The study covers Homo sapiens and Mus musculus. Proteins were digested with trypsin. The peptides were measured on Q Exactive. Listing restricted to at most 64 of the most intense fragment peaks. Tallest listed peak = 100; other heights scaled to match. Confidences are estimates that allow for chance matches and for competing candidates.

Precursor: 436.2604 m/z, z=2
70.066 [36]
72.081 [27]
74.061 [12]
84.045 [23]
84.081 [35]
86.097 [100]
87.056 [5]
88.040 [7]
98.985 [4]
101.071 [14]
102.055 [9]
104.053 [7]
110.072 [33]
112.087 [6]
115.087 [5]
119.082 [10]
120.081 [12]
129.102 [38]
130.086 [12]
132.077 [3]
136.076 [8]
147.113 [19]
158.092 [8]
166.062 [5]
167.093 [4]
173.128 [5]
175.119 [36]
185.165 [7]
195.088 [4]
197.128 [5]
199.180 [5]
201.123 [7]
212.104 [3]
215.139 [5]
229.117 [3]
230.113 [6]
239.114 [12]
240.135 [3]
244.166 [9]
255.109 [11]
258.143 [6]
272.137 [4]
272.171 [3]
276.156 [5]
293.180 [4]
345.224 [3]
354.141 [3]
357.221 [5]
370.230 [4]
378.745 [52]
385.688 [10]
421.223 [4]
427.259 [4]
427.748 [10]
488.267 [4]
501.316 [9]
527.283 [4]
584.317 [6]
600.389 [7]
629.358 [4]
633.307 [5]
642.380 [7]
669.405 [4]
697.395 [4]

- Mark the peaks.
  175.119,y1 +R
345.224,y3 +GI
501.316,y5 +GV
600.389,y6 +V
378.745,y7^2 +R
272.137,b2 +DR
527.283,b5 +VGV
584.317,b6 +G
697.395,b7 +I
158.092,y1-17
370.230,y7-17^2
255.109,b2-17
88.040,a1
669.405,a7
427.259,parent-18^2
427.748,parent-17^2
72.081,immonium V
86.097,immonium L/I
112.087,immonium R-17

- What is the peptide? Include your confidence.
  DRVGVGIR
Conf.: almost certain
Other possibilities: none in contention

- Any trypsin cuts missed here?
  1 (after R2).

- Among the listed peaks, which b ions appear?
  b2, b5, b6 and b7.

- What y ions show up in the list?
  y1, y3, y5, y6 and y7.